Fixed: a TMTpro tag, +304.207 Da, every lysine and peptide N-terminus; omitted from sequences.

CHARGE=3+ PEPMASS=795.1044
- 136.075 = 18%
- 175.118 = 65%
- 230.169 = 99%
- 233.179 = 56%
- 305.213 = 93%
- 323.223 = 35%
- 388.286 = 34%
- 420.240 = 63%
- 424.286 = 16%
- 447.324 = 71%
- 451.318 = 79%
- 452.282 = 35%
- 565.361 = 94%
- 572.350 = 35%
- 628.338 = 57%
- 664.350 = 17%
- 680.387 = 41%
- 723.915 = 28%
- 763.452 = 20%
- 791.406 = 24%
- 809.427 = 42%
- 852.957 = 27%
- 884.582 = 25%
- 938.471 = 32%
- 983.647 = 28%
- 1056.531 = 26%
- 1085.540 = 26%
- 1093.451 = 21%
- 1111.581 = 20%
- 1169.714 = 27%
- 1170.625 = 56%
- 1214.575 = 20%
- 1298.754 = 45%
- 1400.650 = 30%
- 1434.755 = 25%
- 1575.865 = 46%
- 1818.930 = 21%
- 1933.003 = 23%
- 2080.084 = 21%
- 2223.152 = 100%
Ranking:
* FKVGEEFEEDNK (99%)
PTMs: only the fixed ones | Molecular formula: C89[13C]21H170N18[15N]6O33 | Mass error: +1.0 ppm | Cleavages seen: 10 of 11 | Source protein: Retinoid-binding protein 7 (Rbp7, Q9EPC5) | Neutral mass: 2382.291 Da | Order taken from the database: G4-E5
Fragment matches: whole tag (305.213), a1 (424.286), y1 (451.318), b1 (452.282), y2 (565.361), y3 (680.387), y4 (809.427), b2 (884.582), y5 (938.471), b3 (983.647), y6 (1085.540), b5 (1169.714), y7 (1214.575), b6 (1298.754), y9 (1400.650), b10 (1818.930)

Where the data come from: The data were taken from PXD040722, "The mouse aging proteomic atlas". The sample is from Mus musculus. Proteomic atlas of aging across eight mouse tissues (aorta, brain, heart, kidney, liver, lung, gastrocnemius muscle, abdominal skin) from male mice aged 6, 15, 24 and 30 months, with 4 biological replicates per age. Whole-tissue lysates and, for five tissues, a low-soluble protein-enriched fraction were analysed with TMT16plex labelling, so each multiplexed run combines all ages. Experimental condition: strain: C57BL/6J; genotype: wild type; mixed in run: ages 6, 15, 24 and 30 months. The protease used was trypsin. Acquisition was done on Orbitrap Fusion Lumos.